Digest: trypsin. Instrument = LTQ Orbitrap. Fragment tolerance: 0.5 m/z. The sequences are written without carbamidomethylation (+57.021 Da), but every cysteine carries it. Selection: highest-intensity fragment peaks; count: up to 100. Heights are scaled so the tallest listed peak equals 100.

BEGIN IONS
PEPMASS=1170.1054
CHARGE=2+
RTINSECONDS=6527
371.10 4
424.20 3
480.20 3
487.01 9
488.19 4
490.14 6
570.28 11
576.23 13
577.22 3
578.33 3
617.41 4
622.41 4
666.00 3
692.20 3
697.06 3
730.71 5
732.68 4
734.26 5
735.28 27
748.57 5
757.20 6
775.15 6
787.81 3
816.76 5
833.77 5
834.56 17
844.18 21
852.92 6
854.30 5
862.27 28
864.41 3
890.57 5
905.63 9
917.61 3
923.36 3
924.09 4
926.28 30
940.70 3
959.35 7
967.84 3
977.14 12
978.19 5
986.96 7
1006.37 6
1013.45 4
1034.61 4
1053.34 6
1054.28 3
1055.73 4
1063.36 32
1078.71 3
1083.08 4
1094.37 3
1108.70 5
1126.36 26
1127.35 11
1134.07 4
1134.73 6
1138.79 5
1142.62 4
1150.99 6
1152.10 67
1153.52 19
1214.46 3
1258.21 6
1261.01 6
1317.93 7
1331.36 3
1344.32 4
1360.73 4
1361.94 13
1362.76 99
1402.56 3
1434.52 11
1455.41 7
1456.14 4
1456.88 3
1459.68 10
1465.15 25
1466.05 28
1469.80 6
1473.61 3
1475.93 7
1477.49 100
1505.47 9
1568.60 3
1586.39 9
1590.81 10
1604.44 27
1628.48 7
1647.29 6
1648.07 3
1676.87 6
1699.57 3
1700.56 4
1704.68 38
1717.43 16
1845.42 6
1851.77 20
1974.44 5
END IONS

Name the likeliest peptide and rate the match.
DSWVFGGIDPTTGTAVLQEIAR[Label:13C(6)], 0.99

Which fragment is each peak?
y6 = 735.28, y7 = 834.56, y8 = 905.63, y9 = 1006.37, y10 = 1063.36, y13 = 1362.76, y14 = 1477.49, y15 = 1590.81, y17 = 1704.68, y17^2 = 852.92, y18 = 1851.77, y18^2 = 926.28, b6 = 692.20, b8 = 862.27, b9 = 977.14, b14 = 1434.52, b15 = 1505.47, b16 = 1604.44, b17 = 1717.43, y14-H2O = 1459.68, b3-H2O = 371.10, b8-H2O = 844.18, b9-H2O = 959.35, b16-H2O = 1586.39, b17-H2O = 1699.57, b9 M+1 = 978.19, b17-H2O M+1 = 1700.56

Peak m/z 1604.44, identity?
The ion b16 gives the peak at m/z 1604.44; it corresponds to the first 16 residues (DSWVFGGIDPTTGTAV), charge 1+.